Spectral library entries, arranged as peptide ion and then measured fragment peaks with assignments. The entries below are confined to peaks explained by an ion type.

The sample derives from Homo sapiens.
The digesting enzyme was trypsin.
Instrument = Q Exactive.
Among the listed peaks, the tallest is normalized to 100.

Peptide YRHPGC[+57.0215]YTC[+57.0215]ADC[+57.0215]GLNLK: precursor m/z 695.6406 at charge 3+
147.112	17	y1
260.196	11	y2
303.145	16	b2-NH3
306.154	9	b5(2+)
315.112	9	internal PGC[+57.0215]
320.171	31	b2
374.238	21	y3
429.235	7	a3
440.204	6	b3-NH3
457.229	91	b3
544.344	21	y5
589.237	7	b9-H2O(2+)
611.304	20	b5
687.347	7	y6-NH3
704.373	46	y6
743.339	41	a6
771.332	75	b6
799.793	16	b13(2+)
819.404	65	y7
890.438	82	y8
906.401	66	a7
934.396	33	b7
1007.451	14	a8
1017.434	79	b8-H2O
1035.448	27	b8
1050.469	100	y9
1151.517	51	y10
1167.478	17	a9
1178.455	11	b9-NH3
1195.473	15	b9
1266.514	8	b10
1381.528	21	b11
1628.688	21	y14
1825.722	16	b15
ID confidence: 99%

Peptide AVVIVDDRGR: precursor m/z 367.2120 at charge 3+
143.118	35	a2
158.091	1	y1-NH3
171.112	12	b2
175.119	7	y1
185.164	17	internal VI-CO
194.624	11	y3(2+)
213.161	6	internal VI
232.140	4	y2
270.182	1	b3
388.240	3	y3
503.267	36	y4
514.796	4	y9(2+)
601.269	9	y5-NH3
618.298	3	y5
699.351	3	y6-H2O
700.336	17	y6-NH3
717.360	22	y6
813.416	2	y7-NH3
830.446	53	y7
929.514	100	y8
ID confidence: 99%